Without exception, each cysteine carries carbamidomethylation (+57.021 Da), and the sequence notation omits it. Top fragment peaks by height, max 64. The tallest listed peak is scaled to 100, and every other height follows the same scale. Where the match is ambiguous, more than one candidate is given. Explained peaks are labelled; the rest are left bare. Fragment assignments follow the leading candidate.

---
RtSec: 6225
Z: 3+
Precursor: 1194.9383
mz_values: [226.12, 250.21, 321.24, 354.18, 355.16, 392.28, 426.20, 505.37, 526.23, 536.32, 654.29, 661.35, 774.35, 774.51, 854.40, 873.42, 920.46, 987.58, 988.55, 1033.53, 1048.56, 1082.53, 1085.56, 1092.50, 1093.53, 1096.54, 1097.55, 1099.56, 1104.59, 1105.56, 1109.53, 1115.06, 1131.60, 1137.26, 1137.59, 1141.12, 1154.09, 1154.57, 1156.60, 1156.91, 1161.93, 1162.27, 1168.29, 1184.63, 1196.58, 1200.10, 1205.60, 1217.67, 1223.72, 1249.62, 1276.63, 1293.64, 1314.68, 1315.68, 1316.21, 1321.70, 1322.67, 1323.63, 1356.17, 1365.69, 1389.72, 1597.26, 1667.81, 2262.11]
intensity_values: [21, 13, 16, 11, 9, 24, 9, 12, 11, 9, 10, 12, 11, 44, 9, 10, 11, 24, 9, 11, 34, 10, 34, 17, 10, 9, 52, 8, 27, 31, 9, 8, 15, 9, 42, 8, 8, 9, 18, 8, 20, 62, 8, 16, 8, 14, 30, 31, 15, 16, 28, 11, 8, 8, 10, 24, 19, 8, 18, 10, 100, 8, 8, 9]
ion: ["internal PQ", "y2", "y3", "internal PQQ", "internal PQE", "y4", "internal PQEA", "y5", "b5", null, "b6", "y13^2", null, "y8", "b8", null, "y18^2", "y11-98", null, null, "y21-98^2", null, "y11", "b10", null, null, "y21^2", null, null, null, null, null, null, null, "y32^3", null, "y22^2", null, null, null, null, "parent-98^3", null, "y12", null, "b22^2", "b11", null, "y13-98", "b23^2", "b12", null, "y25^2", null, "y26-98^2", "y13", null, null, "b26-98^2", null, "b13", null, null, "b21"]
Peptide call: GDPQQQSITHIAIPQEAYNAVHVSGS[Phospho]PTALAAVK[Label:2H(4)]
ID confidence: fairly confident
Competing matches: GDPQQQSITHIAIPQEAYNAVHVS[Phospho]GSPTALAAVK[Label:2H(4)] - doubtful
Too few site-determining ions to place the modification firmly.
Mods: phosphorylation on S26 and a SILAC label on K34
Error: +3.2 ppm
Share of listed intensity explained: 68%
Protein: Transcriptional regulator QRICH1 (QRICH1, Q2TAL8)
Species: Homo sapiens
Measured neutral mass: 3581.793 Da

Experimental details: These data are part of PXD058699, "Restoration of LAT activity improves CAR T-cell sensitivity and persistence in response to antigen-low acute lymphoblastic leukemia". The sample was taken from Homo sapiens. Experimental condition: strain: Jurkat (CD22BBz CAR clone) co-incubated with NALM6; material: cells; time: 15 min co-incubation; extract: phosphopeptides (TiO2 and Fe-NTA enrichment); fraction: high pH fraction 11. Proteins were cut into peptides with trypsin. Spectra from Q Exactive HF-X, fragmentation method HCD.